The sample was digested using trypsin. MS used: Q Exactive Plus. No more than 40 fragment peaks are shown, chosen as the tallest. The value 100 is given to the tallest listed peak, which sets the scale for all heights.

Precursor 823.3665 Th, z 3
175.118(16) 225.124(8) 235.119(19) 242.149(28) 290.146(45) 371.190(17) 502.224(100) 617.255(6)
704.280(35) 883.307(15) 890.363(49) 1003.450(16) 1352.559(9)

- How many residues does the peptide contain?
  Length: 21 residues.

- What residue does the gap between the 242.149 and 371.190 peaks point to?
  The gap comes to 129.041. The residue that fits is glutamate (E), residue mass 129.043.

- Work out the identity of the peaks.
  502.22 y4, 890.36 y7, 290.15 y2, 704.28 y6, 242.15 b2, 235.12 PH internal, 371.19 b3, 1003.45 y8, 175.12 y1, 1352.56 b12, 225.12 b2-NH3, 617.26 y5

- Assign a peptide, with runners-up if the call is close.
  LQEVPHEGPM(+15.99)CDLLWSDPDDR
Match confidence: confident, 98%

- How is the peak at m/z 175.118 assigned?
  That's y1 at m/z 175.118, in other words the last residue (R), charge 1+.

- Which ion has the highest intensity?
  The ion y4 gives the peak at m/z 502.224; it corresponds to the last 4 residues (PDDR), charge 1+.

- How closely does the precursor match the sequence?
  The m/z should be 823.3667 in theory, so the error is -0.3 ppm.